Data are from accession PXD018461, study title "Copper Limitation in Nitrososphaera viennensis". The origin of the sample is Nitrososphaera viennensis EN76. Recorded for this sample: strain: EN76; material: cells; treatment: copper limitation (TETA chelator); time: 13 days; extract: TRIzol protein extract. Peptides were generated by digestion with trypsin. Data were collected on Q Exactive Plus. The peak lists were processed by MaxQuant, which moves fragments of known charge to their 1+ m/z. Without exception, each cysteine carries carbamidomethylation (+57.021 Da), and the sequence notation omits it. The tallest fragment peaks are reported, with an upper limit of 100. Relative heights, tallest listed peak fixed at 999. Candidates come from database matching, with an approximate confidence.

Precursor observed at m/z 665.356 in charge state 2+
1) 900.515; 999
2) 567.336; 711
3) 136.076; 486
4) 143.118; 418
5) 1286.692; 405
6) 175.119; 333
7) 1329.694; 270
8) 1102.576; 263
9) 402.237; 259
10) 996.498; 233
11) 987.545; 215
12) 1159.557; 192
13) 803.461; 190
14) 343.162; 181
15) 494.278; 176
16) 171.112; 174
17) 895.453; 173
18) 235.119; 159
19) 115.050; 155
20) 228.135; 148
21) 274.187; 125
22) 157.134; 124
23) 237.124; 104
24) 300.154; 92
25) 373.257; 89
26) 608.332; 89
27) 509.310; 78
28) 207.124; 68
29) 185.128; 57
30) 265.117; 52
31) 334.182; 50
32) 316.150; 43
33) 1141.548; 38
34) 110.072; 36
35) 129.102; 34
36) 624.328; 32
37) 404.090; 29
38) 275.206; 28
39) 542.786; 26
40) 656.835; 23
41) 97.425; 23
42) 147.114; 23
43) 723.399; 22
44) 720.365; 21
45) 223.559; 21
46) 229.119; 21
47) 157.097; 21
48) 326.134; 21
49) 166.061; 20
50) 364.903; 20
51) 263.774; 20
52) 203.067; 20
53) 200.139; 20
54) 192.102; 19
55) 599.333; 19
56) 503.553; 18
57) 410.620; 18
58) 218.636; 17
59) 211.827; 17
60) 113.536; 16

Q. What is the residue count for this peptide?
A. 12 amino acid residues.

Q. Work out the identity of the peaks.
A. 175.119 y1, 274.187 y2, 373.257 y3, 567.336 y5, 803.461 y7, 402.237 y7²⁺, 900.515 y8, 987.545 y9, 494.278 y9²⁺, 1102.576 y10, 608.332 y11²⁺, 115.050 b1, 228.135 b2, 343.162 b3, 542.786 y10-H2O²⁺, 599.333 y11-H2O²⁺, 200.139 a2, 656.835 precursor-NH3²⁺, 1329.694 precursor, 129.102 int VG-CO, 157.097 int VG, 203.067 int DS, 207.124 int PH-CO, 229.119 int LD, 235.119 int PH, 316.150 int LDS, 110.072 immonium H

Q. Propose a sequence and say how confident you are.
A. {"[Carbamyl]-ALDSPHVGHVVR": "85%"}

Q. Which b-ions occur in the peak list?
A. b1, b2 and b3.

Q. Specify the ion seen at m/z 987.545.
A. Ion y9 is the peak at m/z 987.545: the last 9 residues (SPHVGHVVR), charge 1+.

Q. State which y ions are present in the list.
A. y1, y2, y3, y5, y7, y8, y9, y10 and y11.

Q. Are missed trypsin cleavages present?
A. No, none.